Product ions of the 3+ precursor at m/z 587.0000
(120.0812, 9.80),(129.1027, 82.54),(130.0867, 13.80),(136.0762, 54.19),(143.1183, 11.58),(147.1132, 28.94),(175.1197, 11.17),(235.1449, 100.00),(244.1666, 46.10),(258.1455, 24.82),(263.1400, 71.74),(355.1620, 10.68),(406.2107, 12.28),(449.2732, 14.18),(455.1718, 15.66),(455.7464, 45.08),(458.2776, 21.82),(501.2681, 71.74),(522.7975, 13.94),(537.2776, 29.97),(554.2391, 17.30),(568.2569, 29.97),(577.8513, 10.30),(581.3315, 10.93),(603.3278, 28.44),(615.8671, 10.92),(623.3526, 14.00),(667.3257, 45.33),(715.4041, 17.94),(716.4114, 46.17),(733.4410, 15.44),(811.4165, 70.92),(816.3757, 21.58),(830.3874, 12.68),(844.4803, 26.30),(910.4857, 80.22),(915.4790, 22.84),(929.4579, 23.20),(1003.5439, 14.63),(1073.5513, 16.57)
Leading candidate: FLRGELKAETIPQEK
Posterior probability: 0.99
Could also be: nothing close
Mods: none; Molecular formula: C79H131N21O24; Mass error: +6.0 ppm; Explained intensity: 33%; Bonds covered: 7 of 14; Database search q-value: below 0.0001; Species: Methanococcus maripaludis; Observed mass: 1757.978 Da
Assigned peaks: {"147.11": "y1", "501.27": "y4", "715.40": "y6", "915.48": "y8", "603.33": "b5", "716.41": "b6", "458.28": "b8(2+)", "522.80": "b9(2+)", "129.10": "y1-H2O", "130.09": "y1-NH3", "258.15": "y2-H2O", "449.27": "b8-H2O(2+)", "355.16": "int PQE", "120.08": "immonium F"}
Likely interfering peptide: VYVGMHEIPK (2+), giving y2 244.17, b2 263.14, y5 623.35, y7 811.42, b7 816.38, y8 910.49, b8 929.46, y9 1073.55

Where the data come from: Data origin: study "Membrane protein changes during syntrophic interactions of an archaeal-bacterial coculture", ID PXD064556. Species in the dataset: Nitratidesulfovibrio vulgaris str. Hildenborough and Methanococcus maripaludis S2. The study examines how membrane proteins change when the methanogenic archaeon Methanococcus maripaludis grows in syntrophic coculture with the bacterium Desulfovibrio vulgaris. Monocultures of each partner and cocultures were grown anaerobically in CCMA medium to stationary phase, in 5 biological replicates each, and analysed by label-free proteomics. Sample details: material: whole cells; medium: CCMA medium, anaerobic, 37 °C; time: stationary phase. The peptides result from digestion with trypsin. Instrument and fragmentation method: Orbitrap Exploris 480, HCD.